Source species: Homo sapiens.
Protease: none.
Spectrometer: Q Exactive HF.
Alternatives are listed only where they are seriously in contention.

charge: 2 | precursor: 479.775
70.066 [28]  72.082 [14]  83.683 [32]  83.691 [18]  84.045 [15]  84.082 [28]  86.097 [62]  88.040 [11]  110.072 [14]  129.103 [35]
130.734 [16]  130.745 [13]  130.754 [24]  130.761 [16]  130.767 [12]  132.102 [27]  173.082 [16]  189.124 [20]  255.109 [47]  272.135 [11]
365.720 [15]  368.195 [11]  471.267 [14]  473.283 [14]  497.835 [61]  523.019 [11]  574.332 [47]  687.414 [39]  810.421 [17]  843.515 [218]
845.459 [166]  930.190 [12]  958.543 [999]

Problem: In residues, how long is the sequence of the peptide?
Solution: Its length is 9 residues.

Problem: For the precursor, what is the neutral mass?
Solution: In daltons, 957.535, from (m/z − 1.00728) × 2.

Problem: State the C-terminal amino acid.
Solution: Leucine or isoleucine, i.e. L/I.

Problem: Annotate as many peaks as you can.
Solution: [(86.10, "imm L/I"), (88.04, "a(1)"), (132.10, "y(1)"), (189.12, "y(2)"), (255.11, "b(2)-NH3"), (272.14, "b(2)"), (368.20, "b(3)-NH3"), (473.28, "y(5)"), (574.33, "y(6)"), (687.41, "y(7)"), (810.42, "b(8)-NH3"), (843.52, "y(8)"), (958.54, "precursor")]

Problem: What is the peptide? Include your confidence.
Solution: DRITGRAGL [0.98]

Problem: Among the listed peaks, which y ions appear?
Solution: y1, y2, y5, y6, y7 and y8.

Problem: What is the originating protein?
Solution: Asparagine synthetase domain-containing protein 1 (ASNSD1, Q9NWL6), residues 405 to 413.

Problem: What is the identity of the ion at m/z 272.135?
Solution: m/z 272.135 represents b(2), namely the first 2 residues (DR), charge 1+.